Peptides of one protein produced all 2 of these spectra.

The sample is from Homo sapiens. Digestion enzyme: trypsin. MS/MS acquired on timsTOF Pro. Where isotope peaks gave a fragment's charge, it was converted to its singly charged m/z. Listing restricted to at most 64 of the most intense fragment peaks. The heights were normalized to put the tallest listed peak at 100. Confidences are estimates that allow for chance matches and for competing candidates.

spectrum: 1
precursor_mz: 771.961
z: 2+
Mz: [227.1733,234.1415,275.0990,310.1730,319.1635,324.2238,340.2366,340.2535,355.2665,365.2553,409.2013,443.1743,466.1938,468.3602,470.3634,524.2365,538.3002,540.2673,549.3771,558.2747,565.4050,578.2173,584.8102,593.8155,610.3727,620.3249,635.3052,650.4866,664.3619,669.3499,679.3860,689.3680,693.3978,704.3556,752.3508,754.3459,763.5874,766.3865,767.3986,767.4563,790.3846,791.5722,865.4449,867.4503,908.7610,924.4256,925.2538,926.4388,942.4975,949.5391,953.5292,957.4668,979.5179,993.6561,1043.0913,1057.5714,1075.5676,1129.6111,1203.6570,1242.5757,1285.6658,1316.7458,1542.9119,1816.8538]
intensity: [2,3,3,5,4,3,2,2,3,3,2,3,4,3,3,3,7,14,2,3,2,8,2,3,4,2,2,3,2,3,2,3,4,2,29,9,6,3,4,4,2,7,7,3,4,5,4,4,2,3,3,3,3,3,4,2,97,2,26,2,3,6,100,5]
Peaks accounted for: 310.1730 (y2), 540.2673 (y4), 752.3508 (y6), 865.4449 (y7), 1075.5676 (y9), 1203.6570 (y10), 1316.7458 (y11), 227.1733 (b2), 340.2535 (b3), 468.3602 (b4), 565.4050 (b5), 791.5722 (b7), 1057.5714 (y9-H2O), 593.8155 (y10-NH3++), 1542.9119 (p), 443.1743 (int. PDTE)
Leading candidate: LLLKPLLPDTEYK - firm, 99%

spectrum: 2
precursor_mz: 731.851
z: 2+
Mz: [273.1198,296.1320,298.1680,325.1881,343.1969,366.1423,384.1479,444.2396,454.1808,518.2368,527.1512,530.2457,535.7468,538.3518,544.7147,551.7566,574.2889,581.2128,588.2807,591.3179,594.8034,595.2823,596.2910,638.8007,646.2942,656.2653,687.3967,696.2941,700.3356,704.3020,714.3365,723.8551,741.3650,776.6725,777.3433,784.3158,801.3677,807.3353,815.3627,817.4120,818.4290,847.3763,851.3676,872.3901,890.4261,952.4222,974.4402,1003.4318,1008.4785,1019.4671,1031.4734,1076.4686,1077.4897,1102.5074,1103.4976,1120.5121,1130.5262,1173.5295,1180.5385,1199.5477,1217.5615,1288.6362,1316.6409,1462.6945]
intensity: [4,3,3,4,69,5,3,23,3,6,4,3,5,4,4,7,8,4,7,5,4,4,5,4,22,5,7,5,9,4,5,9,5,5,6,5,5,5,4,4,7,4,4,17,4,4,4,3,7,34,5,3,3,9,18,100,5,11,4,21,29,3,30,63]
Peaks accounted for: 343.1969 (y3), 444.2396 (y4), 591.3179 (y5), 817.4120 (y7), 518.2368 (b5), 646.2942 (b6), 872.3901 (b8), 1019.4671 (b9), 1120.5121 (b10), 1217.5615 (b11), 1316.6409 (b12), 325.1881 (y3-H2O), 574.2889 (y5-NH3), 638.8007 (y11-H2O++), 1102.5074 (b10-H2O), 1103.4976 (b10-NH3), 551.7566 (b10-H2O++), 1199.5477 (b11-H2O), 1288.6362 (a12), 1462.6945 (p)
Leading candidate: APHPDQPEFTPVQ - firm, 99%

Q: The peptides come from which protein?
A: Collagen alpha-1(XIV) chain (COL14A1, Q05707).